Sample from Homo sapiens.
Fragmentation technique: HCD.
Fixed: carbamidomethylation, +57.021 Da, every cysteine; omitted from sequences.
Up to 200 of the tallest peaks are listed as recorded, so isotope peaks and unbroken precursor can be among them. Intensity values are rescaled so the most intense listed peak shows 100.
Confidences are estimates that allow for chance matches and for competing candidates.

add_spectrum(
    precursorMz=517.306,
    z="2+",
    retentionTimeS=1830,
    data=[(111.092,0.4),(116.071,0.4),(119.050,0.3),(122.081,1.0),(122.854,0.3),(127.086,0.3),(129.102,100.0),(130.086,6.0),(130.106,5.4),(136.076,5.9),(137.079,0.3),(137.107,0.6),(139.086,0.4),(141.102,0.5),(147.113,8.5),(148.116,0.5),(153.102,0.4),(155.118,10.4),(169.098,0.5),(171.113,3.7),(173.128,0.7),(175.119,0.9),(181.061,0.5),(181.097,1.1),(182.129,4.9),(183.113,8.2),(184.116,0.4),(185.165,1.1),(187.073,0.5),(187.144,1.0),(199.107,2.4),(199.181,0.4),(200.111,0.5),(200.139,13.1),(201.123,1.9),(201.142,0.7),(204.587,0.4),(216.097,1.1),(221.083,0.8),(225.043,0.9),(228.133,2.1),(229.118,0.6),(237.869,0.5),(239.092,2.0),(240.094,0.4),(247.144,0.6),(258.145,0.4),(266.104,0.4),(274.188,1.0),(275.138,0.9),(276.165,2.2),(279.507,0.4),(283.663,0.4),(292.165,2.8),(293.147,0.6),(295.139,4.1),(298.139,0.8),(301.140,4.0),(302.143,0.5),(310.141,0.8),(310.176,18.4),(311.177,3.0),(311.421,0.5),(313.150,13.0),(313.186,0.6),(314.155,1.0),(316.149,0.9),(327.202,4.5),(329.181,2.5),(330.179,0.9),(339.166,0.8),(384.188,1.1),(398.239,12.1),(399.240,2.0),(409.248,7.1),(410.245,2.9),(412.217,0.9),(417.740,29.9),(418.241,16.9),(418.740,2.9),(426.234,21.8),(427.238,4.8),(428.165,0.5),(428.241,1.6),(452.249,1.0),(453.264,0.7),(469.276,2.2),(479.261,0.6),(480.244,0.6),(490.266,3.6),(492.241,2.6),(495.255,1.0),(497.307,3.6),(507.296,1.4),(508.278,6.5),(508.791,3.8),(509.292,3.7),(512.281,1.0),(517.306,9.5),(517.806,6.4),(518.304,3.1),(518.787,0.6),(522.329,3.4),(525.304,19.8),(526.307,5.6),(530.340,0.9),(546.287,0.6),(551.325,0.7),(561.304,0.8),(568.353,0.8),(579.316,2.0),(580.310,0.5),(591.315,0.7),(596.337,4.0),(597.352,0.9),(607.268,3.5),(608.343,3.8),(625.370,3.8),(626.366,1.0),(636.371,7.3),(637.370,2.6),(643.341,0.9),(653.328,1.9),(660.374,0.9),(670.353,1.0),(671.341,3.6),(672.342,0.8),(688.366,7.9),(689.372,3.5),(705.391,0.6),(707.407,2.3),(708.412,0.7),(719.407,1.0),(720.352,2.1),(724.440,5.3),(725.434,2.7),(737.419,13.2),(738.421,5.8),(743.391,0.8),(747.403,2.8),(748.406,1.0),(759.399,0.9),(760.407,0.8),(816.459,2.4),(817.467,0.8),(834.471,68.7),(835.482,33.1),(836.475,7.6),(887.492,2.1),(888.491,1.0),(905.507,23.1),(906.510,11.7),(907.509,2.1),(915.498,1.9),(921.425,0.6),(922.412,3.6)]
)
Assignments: y1 at 147.113 | y2 at 310.176 | y3 at 409.248 | y4 at 522.329 | y5 at 636.371 | y6 at 737.419 | y7 at 834.471 | y7(2+) at 417.740 | y8 at 905.507 | b2 at 200.139 | b4 at 398.239 | b5 at 512.281 | b6 at 625.370 | b6(2+) at 313.186 | b7 at 724.440 | b8 at 887.492 | y1-H2O at 129.102 | y1-NH3 at 130.086 | y2-H2O at 292.165 | y2-NH3 at 293.147 | y6-H2O at 719.407 | y7-H2O at 816.459 | b2-H2O at 182.129 | b2-NH3 at 183.113 | b5-NH3 at 495.255 | b6-NH3 at 608.343 | b7-NH3 at 707.407 | p-NH3(2+) at 508.791 | p(2+) at 517.306 | int. AP-CO at 141.102 | int. AP at 169.098 | int. PT-CO at 171.113 | int. PT-H2O at 181.097 | int. PT at 199.107 | int. TN at 216.097 | int. NI at 228.133 | int. PTN-H2O at 295.139 | int. PTN at 313.150 | int. NIV at 327.202 | int. TNI at 329.181 | int. APTN at 384.188 | int. PTNI at 426.234 | int. NIVY at 490.266 | int. PTNIV at 525.304 | int. PTNIVY at 688.366 | imm(Y) at 136.076 | y1-H2O+i at 130.106 | imm(Y)+i at 137.079 | y1+i at 148.116 | b2-NH3+i at 184.116 | int. PT+i at 200.111 | b2+i at 201.142 | y2+i at 311.177 | int. PTN+i at 314.155 | b4+i at 399.240 | y7(2+)+i at 418.241 | y7(2+)+2i at 418.740 | int. PTNI+i at 427.238 | int. PTNI+2i at 428.241 | p-NH3(2+)+i at 509.292 | p(2+)+i at 517.806 | p(2+)+2i at 518.304 | int. PTNIV+i at 526.307 | y5+i at 637.370 | int. PTNIVY+i at 689.372 | b7-NH3+i at 708.412 | y6+i at 738.421 | y7-H2O+i at 817.467 | y7+i at 835.482 | b8+i at 888.491 | y8+i at 906.510 | y8+2i at 907.509
Plausible peptides:
1. KAPTNIVYK - 0.99
Calculated mass: 1032.5968 Da
Share of listed intensity explained: 83%
From protein: Replication protein A 32 kDa subunit (RPA2, P15927)
Location: 85-93
Protein's organism: Homo sapiens